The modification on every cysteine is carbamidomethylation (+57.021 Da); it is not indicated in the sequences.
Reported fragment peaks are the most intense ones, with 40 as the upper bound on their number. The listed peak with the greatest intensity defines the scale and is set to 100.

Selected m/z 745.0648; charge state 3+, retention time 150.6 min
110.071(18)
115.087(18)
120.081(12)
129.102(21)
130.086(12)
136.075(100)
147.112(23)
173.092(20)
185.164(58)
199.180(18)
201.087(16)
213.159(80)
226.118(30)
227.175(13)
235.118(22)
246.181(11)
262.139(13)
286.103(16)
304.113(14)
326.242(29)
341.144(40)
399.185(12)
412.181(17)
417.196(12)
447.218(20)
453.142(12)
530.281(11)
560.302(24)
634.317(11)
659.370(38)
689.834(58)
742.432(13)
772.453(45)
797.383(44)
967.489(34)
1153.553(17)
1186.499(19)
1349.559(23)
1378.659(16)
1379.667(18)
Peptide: VLIISDTLPQDAGIYECVVK
Confidence: 0.99
Modified residues: only the fixed ones
Monoisotopic mass: 2232.1712 Da
Intensity explained: 70%
Bonds covered: 10 of 19
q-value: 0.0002
Protein match: Prion-like-, putative (Bma-ketn-1, A0A4E9FQM8)
Protein positions: 4622-4641
Taxon: Brugia malayi
Residues whose order the peaks leave open: V1-L2, I4-T7, P9-Q10, D11-A12, G13-I14, E16-V18
Explained peaks: 147.112 [y1]; 246.181 [y2]; 634.317 [y5]; 797.383 [y6]; 967.489 [y8]; 1153.553 [y10]; 1378.659 [y12]; 689.834 [y12 2+]; 213.159 [b2]; 326.242 [b3]; 742.432 [b7]; 129.102 [y1-H2O]; 130.086 [y1-NH3]; 185.164 [a2]; 199.180 [internal-LI-CO]; 226.118 [internal-PQ]; 227.175 [internal-LI]; 286.103 [internal-SDT-H2O]; 304.113 [internal-SDT]; 341.144 [internal-PQD]; 412.181 [internal-PQDA]; 417.196 [internal-ISDT]; 453.142 [internal-YEC]; 136.075 [Imm-Y]; 1379.667 [y12 M+1]

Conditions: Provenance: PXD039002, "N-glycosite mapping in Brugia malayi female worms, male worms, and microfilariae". The sample was taken from Brugia malayi. Sample details: material: whole worms; time: adult male; treatment: PNGase F deglycosylation in 18O water; extract: total tryptic peptides (no enrichment). Proteolytic enzyme: trypsin. The instrument used was Q Exactive.